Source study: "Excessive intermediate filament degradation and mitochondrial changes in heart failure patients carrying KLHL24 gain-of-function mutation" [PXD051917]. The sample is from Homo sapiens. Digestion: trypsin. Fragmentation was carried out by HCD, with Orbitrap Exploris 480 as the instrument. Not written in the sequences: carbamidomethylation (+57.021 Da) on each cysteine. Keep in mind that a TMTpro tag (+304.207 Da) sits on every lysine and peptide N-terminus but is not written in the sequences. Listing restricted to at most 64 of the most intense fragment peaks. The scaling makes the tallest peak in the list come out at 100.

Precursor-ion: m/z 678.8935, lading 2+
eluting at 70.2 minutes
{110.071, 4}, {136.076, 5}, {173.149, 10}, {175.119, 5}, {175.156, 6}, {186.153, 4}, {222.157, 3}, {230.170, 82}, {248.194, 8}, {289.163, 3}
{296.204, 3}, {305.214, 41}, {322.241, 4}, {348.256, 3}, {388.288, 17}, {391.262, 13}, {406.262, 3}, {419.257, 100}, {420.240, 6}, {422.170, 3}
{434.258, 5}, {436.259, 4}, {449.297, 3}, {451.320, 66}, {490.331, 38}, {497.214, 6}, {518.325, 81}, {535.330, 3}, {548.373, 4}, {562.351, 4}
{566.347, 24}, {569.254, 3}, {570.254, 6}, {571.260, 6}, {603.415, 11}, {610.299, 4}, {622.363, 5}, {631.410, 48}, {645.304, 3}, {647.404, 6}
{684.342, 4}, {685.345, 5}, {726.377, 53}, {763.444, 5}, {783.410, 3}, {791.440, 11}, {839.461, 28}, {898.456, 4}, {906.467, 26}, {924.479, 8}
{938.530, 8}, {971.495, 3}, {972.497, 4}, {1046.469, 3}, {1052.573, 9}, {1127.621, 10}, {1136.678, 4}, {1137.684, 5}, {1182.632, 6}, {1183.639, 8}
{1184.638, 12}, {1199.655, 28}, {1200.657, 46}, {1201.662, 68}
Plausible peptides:
1. AAALCDK: very likely
Elemental formula: C46[13C]14H103N11[15N]4O17S
Precursor error: -0.3 ppm
Matched intensity: 43%
Cleavages seen: 4 of 6
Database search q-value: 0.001
Species: Homo sapiens
Neutral mass: 1355.772 Da
Order not shown by the fragments: A1-A3
Matched peaks:
305.214 → cleaved tag
348.256 → a1
451.320 → y1
490.331 → a3
518.325 → b3
566.347 → y2
603.415 → a4
631.410 → b4
726.377 → y3
763.444 → a5
791.440 → b5
839.461 → y4
906.467 → b6